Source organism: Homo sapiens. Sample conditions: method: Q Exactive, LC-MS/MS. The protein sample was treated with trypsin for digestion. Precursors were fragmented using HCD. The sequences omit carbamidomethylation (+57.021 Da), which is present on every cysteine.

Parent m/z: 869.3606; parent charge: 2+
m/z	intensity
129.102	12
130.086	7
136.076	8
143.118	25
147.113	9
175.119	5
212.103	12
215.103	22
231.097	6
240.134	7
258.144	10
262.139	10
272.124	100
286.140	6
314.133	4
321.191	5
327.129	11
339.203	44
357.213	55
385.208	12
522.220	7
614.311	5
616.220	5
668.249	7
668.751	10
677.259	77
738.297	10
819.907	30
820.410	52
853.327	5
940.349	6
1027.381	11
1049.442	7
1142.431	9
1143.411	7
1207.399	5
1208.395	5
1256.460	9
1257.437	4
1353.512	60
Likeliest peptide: VDGIPNDSSDSEMEDK
Posterior probability: 99%
Lower-ranked matches: none in contention
Modified residues: none
Monoisotopic mass: 1736.7047 Da
Precursor mass error: +1.1 ppm
Explained intensity: 67%
Bond coverage: 12 of 15
From protein: 3'-5' RNA helicase YTHDC2 (YTHDC2, Q9H6S0)
Residues: 1082-1097
Organism: Homo sapiens
Order not fixed by the main ion series: V1-D2, S11-E12, M13-E14
Peak annotations:
129.102	12	y1-H2O
130.086	7	y1-NH3
136.076	8	unassigned
143.118	25	unassigned
147.113	9	y1
175.119	5	unassigned
212.103	12	int PN
215.103	22	b2
231.097	6	unassigned
240.134	7	unassigned
258.144	10	unassigned
262.139	10	y2
272.124	100	b3
286.140	6	int DGI
314.133	4	unassigned
321.191	5	unassigned
327.129	11	int PND
339.203	44	unassigned
357.213	55	a4
385.208	12	b4
522.220	7	y4
614.311	5	unassigned
616.220	5	int PNDSSD
668.249	7	y12-H2O++
668.751	10	y12-NH3++
677.259	77	y12++
738.297	10	y6
819.907	30	unassigned
820.410	52	unassigned
853.327	5	y7
940.349	6	y8
1027.381	11	y9
1049.442	7	unassigned
1142.431	9	y10
1143.411	7	unassigned
1207.399	5	unassigned
1208.395	5	unassigned
1256.460	9	y11
1257.437	4	unassigned
1353.512	60	y12